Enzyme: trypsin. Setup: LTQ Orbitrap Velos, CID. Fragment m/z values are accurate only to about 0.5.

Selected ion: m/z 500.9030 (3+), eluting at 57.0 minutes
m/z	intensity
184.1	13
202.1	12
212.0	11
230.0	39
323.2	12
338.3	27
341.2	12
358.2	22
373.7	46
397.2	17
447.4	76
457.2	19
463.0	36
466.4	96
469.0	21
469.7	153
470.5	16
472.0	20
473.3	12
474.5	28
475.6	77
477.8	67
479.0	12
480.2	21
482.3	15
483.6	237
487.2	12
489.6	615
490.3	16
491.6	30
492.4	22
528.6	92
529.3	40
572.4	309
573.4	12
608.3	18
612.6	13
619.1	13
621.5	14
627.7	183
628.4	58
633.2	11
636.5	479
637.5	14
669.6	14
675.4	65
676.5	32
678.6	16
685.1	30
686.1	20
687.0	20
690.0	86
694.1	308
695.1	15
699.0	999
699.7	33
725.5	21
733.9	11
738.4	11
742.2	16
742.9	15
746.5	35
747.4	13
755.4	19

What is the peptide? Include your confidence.
NDQSYFAFMHLK
How sure: high, 99%

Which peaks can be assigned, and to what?
636.5 [y10++] | 572.4 [y9++] | 694.1 [y11++] | 627.7 [y10-H2O++] | 528.6 [y4] | 447.4 [y7++] | 675.4 [y5] | 373.7 [y6++] | 230.0 [b2] | 746.5 [y6] | 676.5 [y5 iso1] | 338.3 [y5++] | 358.2 [b3] | 747.4 [y6 iso1]

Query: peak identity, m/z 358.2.
The annotation at m/z 358.2 is b3, which stands for the first 3 residues (NDQ), charge 1+.

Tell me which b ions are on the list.
b2 and b3.

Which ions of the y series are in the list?
y4, y5, y6, y7, y9, y10 and y11.

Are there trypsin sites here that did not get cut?
No.